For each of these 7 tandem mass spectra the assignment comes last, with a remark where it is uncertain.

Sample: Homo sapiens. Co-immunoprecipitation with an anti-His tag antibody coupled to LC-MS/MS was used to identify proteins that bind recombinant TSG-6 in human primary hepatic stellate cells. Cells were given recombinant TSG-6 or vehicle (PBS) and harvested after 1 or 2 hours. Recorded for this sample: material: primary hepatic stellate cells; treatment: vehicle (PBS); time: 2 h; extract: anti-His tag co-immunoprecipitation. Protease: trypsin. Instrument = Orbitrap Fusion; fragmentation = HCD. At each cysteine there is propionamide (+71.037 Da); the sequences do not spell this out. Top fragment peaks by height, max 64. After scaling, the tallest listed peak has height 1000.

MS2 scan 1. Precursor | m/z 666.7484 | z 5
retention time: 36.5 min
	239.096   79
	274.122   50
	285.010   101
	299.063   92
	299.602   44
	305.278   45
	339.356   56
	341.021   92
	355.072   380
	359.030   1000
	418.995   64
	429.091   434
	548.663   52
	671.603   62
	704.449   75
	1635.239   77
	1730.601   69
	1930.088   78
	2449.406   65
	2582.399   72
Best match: unknown

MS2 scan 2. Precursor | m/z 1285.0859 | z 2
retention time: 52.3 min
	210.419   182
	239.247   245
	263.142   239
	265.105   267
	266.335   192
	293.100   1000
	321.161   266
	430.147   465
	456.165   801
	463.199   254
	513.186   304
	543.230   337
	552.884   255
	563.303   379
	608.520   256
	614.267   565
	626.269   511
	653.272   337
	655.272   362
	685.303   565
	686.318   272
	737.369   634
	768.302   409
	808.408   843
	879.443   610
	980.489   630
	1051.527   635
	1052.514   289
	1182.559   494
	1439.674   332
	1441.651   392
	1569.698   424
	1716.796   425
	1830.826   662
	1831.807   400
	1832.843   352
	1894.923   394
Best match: unidentified

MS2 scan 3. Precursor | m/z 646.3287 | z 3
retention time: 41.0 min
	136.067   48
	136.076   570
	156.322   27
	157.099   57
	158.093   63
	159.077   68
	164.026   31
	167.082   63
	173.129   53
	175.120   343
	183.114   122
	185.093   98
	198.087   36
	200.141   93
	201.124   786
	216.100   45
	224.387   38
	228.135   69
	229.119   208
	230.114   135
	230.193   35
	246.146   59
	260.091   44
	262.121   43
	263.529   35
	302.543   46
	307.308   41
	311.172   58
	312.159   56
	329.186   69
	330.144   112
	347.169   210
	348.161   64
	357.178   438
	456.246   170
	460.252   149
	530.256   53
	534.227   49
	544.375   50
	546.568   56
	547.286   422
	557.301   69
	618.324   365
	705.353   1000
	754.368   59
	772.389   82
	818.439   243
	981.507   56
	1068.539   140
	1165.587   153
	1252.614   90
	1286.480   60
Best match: not identified

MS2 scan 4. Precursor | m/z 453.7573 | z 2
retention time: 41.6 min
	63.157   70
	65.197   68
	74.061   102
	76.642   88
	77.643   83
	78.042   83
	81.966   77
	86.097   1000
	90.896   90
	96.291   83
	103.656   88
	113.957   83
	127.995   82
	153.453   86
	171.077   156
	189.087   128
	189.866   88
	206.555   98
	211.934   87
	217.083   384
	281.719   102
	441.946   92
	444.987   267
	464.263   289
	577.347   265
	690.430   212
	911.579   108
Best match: none found

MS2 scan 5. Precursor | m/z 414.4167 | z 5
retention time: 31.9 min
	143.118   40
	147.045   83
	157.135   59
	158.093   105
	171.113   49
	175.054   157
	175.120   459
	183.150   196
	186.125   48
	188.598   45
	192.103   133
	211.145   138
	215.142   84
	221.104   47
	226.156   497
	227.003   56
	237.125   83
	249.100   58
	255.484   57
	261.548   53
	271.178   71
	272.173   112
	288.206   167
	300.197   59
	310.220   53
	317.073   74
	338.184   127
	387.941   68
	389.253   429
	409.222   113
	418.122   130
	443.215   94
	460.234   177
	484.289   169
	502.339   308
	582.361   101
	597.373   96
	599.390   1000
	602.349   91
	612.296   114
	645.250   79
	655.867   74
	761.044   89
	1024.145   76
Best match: not identified

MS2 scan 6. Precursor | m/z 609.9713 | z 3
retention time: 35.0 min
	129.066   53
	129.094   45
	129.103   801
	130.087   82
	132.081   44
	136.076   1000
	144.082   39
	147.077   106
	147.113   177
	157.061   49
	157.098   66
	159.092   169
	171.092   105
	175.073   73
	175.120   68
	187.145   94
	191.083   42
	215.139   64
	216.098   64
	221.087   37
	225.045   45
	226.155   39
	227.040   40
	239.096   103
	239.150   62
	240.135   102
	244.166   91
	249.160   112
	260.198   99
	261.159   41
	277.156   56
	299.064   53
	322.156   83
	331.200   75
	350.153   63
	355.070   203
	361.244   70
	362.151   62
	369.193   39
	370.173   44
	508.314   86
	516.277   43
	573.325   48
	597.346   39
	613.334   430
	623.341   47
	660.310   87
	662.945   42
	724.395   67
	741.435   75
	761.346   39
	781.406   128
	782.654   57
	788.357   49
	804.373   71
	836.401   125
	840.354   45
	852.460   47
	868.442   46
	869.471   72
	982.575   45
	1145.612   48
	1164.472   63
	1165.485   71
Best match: not identified

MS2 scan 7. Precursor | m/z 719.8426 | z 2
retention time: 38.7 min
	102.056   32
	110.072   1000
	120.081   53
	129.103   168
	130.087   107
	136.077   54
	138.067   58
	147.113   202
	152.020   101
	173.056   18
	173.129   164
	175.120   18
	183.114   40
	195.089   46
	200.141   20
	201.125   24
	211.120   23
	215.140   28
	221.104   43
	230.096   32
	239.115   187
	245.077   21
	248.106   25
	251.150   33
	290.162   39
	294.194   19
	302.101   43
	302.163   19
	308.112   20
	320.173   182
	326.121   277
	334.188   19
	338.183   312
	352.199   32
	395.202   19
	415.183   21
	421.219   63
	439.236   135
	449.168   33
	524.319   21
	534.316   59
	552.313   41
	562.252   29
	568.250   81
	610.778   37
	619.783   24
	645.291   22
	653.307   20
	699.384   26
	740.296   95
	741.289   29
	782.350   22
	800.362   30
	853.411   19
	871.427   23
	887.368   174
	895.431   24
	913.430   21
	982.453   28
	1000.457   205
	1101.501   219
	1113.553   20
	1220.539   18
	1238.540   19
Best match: unassigned